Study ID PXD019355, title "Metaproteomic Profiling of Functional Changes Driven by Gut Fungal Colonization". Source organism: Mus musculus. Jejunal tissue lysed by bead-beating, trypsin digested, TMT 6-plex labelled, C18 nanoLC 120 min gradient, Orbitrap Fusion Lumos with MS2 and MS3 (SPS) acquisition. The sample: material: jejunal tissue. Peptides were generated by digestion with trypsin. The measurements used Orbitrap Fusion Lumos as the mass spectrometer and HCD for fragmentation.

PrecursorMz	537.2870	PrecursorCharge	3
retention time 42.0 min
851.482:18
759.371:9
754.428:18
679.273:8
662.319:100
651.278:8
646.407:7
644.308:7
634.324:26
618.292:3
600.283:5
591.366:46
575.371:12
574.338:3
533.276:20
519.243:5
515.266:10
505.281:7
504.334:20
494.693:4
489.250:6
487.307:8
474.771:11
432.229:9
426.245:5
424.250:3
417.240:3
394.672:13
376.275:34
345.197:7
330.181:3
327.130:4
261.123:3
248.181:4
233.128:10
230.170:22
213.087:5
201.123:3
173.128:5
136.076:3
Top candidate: (+229.16)-DSTEPPYSQK(+229.16) 0.99
PTMs: a TMT 6/10/11-plex tag on the N-terminus and a TMT 6/10/11-plex tag on K10
Molecular formula: C65[13C]8H114N14[15N]2O24
Precursor mass error: -0.6 ppm
Explained intensity: 80%
From protein: Elongation factor 1-alpha 1 (Eef1a1, P10126)
Residues: 156-165
Taxon: Mus musculus
Observed mass: 1608.839 Da
Residues whose order the peaks leave open: none
Fragment assignments: 136.08 -> imm. Y, 230.17 -> cleaved tag, 233.13 -> int(PY-CO), 261.12 -> int(PY), 345.20 -> b1, 376.28 -> y1, 417.24 -> y5-H2O 2+, 426.25 -> y5 2+, 432.23 -> b2, 474.77 -> y6 2+, 487.31 -> y2-NH3, 504.33 -> y2, 505.28 -> a3, 515.27 -> b3-H2O, 533.28 -> b3, 574.34 -> y3-NH3, 591.37 -> y3, 634.32 -> a4, 644.31 -> b4-H2O, 662.32 -> b4, 754.43 -> y4, 759.37 -> b5, 851.48 -> y5